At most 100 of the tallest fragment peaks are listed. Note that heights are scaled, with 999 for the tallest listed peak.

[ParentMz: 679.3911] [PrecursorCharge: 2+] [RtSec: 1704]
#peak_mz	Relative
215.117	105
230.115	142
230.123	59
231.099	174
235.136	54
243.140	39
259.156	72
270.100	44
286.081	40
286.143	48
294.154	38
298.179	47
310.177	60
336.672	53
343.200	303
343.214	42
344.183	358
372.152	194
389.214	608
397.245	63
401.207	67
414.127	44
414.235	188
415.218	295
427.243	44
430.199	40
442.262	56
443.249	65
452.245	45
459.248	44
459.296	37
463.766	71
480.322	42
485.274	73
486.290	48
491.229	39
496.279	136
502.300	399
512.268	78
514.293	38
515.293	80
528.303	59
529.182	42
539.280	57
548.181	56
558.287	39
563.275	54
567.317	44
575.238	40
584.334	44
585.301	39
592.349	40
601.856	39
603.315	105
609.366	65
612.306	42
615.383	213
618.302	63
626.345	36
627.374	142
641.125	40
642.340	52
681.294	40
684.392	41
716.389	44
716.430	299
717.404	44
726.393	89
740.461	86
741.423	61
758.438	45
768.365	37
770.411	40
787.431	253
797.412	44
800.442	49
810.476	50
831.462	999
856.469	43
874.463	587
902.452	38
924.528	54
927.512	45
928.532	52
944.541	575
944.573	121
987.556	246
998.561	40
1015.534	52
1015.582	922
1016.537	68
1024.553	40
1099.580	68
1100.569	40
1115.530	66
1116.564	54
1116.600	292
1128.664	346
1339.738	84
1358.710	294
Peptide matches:
1. (+57.02)-TALAIDTIINQK: more likely than not, 65%
Measured neutral mass: 1356.768 Da
Marked peaks: 389.21 y3 | 502.30 y4 | 615.38 y5 | 716.43 y6 | 831.46 y7 | 944.54 y8 | 1015.58 y9 | 1128.66 y10 | 230.12 b2 | 343.20 b3 | 414.24 b4 | 642.34 b6 | 856.47 b8 | 485.27 y4-NH3 | 927.51 y8-NH3 | 463.77 y8-H2O²⁺ | 998.56 y9-NH3 | 443.25 int IDTI

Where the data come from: The protease used was trypsin. Spectra from timsTOF Pro.